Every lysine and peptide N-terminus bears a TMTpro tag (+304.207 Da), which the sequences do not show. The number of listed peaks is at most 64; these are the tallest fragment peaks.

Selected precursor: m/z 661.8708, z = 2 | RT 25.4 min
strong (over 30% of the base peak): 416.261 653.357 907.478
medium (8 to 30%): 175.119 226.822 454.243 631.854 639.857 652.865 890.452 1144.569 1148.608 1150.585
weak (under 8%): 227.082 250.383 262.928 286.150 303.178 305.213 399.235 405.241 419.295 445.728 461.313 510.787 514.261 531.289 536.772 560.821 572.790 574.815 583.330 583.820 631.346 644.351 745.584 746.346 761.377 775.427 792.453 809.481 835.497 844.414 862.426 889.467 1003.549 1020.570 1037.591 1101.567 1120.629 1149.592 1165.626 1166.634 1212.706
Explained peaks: y1 = 175.119, y2 = 303.178, y3 = 416.261, y4 = 531.289, y6 = 761.377, y7 = 862.426, b1 = 461.313, b4 = 792.453, b5 = 907.478, b5^2 = 454.243, b6 = 1020.570, b6^2 = 510.787, b7^2 = 574.815, y2-NH3 = 286.150, y3-NH3 = 399.235, y4-NH3 = 514.261, y7-H2O = 844.414, b4-NH3 = 775.427, b5-H2O = 889.467, b5-NH3 = 890.452, b5-NH3^2 = 445.728, prec-H2O^2 = 652.865, prec-NH3^2 = 653.357, tag ion = 305.213
Proposed peptide: RTTEDIQR [0.99]
PTMs: only the fixed ones
Chemical formula: C48[13C]7H96N16[15N]2O19
Monoisotopic mass: 1321.7275 Da
Share of listed intensity explained: 66%
Backbone bonds with an ion: 6 of 7
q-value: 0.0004

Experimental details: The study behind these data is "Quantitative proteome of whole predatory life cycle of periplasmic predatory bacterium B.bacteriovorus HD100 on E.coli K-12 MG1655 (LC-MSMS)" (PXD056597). Species sampled: Bdellovibrio bacteriovorus HD100. Recorded for this sample: strain: HD100 and K-12 MG1655; material: cell pellet; genotype: wild type; medium: Ca/HEPES buffer. Cleavage enzyme: trypsin. Analysis was carried out on Orbitrap Fusion Lumos.